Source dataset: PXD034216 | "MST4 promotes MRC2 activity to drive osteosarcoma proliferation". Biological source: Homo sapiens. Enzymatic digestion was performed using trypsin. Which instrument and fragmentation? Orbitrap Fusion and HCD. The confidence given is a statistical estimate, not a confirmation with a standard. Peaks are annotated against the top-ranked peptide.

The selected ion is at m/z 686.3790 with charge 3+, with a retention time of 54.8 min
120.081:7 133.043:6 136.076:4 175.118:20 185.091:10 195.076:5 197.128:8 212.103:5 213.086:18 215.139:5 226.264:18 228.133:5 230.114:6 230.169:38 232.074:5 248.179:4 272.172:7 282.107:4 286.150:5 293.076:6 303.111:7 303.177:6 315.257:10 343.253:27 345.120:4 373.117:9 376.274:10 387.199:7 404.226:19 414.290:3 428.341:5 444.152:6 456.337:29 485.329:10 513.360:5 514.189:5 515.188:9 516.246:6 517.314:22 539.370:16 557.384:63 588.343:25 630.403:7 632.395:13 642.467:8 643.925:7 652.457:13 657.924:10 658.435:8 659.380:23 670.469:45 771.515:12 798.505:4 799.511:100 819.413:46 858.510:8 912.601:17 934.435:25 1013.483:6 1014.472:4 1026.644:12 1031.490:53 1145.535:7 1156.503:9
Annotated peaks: y1 +R 175.118 | y2 +Q 303.177 | y3 +T 404.226 | y4 +I 517.314 | y5 +A 588.343 | y6 +A 659.380 | y7 +C[+57.0215] 819.413 | y8 +D 934.435 | y9 +P 1031.490 | y9++ 516.246 | y10 +N 1145.535 | b1 +[+229.1629]-L 343.253 | b2 +I 456.337 | b3 +T 557.384 | b4 +I 670.469 | b5 +E 799.511 | b6 +I 912.601 | b7 +N 1026.644 | y2-NH3 286.150 | y3-NH3 387.199 | y9-H2O 1013.483 | y9-NH3 1014.472 | b3-H2O 539.370 | b4-H2O 652.457 | a1 315.257 | a2 428.341 | a5 771.515 | PD-CO internal 185.091 | IT-H2O internal 197.128 | NP internal 212.103 | PD internal 213.086 | IT internal 215.139 | IN internal 228.133 | TQ internal 230.114 | C[+57.0215]A internal 232.074 | C[+57.0215]AA internal 303.111 | PDC[+57.0215] internal 373.117 | PDC[+57.0215]A internal 444.152 | PDC[+57.0215]AA internal 515.188 | Imm-C(cam) 133.043 | tag ion 230.169
Match: [+229.1629]-LITIEINPDC[+57.0215]AAITQR 99%
Modified residues: a TMT 6/10/11-plex tag on the N-terminus and carbamidomethylation on C10
Error: -1.8 ppm
Share of listed intensity explained: 82%
Cleavages seen: 15 of 15
Taxon: Homo sapiens
Neutral mass: 2056.115 Da
Order taken from the database: none